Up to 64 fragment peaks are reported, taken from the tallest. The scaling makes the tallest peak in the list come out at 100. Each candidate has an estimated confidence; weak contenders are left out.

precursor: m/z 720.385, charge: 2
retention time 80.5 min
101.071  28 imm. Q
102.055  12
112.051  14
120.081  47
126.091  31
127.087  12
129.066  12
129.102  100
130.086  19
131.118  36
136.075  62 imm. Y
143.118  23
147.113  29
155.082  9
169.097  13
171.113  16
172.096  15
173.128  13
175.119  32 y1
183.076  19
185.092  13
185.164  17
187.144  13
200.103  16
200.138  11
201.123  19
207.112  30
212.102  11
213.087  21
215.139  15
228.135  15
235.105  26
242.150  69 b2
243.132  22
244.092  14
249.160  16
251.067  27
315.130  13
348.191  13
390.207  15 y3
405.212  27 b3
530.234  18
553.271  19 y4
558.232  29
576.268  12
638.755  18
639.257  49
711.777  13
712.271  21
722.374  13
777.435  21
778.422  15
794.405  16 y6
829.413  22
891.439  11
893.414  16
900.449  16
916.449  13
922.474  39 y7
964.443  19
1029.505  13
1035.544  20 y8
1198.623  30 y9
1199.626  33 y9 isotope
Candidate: LQYIQQLYSQR
ID confidence: 0.99
Modified residues: none
Monoisotopic mass: 1438.7569 Da
Bonds covered: 7 of 10
Protein's organism: Chlorella vulgaris
Neutral mass: 1438.755 Da
Stretches of unproven order: L1-Q2, Q6-L7, S9-Q10
Likely also present: SFLEAGLM[Oxidation]GGDATR, charge 2, m/z 720.84; its peaks: b2 235.105, b3 348.191, y6 576.268, y9 893.414, y10 964.443

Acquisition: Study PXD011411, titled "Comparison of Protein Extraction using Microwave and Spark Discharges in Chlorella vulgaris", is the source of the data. Sampled organism(s): Chlorella vulgaris. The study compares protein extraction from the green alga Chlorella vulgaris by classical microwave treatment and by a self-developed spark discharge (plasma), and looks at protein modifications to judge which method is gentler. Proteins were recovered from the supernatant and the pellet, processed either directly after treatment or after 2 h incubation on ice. Conditions of this sample: material: whole cells; treatment: spark discharge; extract: pellet; time: directly processed. enzyme=trypsin. Acquired on Q Exactive with HCD.